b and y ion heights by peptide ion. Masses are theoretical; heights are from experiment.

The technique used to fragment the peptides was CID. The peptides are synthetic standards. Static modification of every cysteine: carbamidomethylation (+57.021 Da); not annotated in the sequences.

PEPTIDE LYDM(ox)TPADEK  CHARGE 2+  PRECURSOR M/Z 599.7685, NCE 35
276.155  13 = y2
277.155  16 = b2
391.182  4 = y3
392.182  8 = b3
462.219  8 = y4
539.217  9 = b4
543.226  28 = y9 2+
559.272  38 = y5
640.265  9 = b5
660.320  17 = y6
737.317  1 = b6
807.355  15 = y7
808.355  8 = b7
922.382  100 = y8
923.382  53 = b8
1052.424  5 = b9
1085.446  6 = y9

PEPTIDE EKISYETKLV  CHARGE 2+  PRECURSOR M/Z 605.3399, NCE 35
231.170  14 = y2
258.145  8 = b2
359.265  10 = y3
371.229  23 = b3
458.261  7 = b4
460.313  17 = y4
476.771  2 = y8 2+
490.258  8 = b8 2+
540.819  19 = y9 2+
546.800  100 = b9 2+
589.356  12 = y5
621.324  4 = b5
750.367  9 = b6
752.419  9 = y6
839.451  41 = y7
851.415  5 = b7
952.535  34 = y8
979.509  30 = b8
1092.594  6 = b9

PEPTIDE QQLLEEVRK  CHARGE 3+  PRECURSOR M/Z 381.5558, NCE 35
257.124  45 = b2
266.166  45 = y4 2+
330.687  100 = y5 2+
370.208  82 = b3
387.229  64 = y6 2+
443.771  64 = y7 2+
498.777  9 = b8 2+
531.325  18 = y4

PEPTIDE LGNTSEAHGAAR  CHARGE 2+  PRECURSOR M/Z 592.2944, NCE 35
171.113  2 = b2
175.119  6 = y1
246.156  12 = y2
285.156  13 = b3
317.193  8 = y3
356.180  3 = y7 2+
374.215  92 = y4
386.203  16 = b4
399.696  8 = y8 2+
450.220  23 = y9 2+
473.235  4 = b5
505.239  2 = b11 2+
507.242  67 = y10 2+
511.274  94 = y5
535.752  56 = y11 2+
582.311  87 = y6
602.278  1 = b6
673.315  6 = b7
711.353  56 = y7
798.385  100 = y8
810.374  60 = b8
867.396  8 = b9
899.433  24 = y9
938.433  15 = b10
1009.470  11 = b11
1013.476  4 = y10
1070.497  3 = y11